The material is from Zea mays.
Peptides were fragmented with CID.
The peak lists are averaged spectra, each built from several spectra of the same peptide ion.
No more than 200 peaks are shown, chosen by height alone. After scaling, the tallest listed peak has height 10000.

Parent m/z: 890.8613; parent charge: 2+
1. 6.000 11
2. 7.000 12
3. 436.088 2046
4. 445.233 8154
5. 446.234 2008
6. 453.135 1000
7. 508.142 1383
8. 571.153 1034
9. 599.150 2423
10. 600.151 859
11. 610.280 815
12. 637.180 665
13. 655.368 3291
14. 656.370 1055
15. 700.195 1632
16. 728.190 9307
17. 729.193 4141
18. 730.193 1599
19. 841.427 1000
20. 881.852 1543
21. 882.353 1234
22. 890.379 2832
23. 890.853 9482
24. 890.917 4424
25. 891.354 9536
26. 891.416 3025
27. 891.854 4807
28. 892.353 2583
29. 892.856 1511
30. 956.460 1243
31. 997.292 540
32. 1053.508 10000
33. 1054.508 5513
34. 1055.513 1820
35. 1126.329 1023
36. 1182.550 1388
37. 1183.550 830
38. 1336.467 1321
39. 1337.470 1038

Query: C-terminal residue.
Lysine (K)

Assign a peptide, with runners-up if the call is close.
* C[Carbamidomethyl]DC[Carbamidomethyl]YEPN[Deamidated]GEPIPSNK | secure, 99%

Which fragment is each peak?
436.088 b3, 445.233 y4, 446.234 y4 M+1, 453.135 int C[Carbamidomethyl]YE, 571.153 a4, 599.150 b4, 600.151 b4 M+1, 655.368 y6, 656.370 y6 M+1, 700.195 a5, 728.190 b5, 729.193 b5 M+1, 730.193 b5 M+2, 841.427 y8, 881.852 p-H2O^2+, 882.353 p-H2O^2+ M+1, 890.853 p^2+, 891.354 p^2+ M+1, 891.854 p^2+ M+2, 892.353 p^2+ M+3, 956.460 y9, 997.292 b8, 1053.508 y10, 1054.508 y10 M+1, 1055.513 y10 M+2, 1126.329 b9, 1182.550 y11, 1183.550 y11 M+1, 1336.467 b11, 1337.470 b11 M+1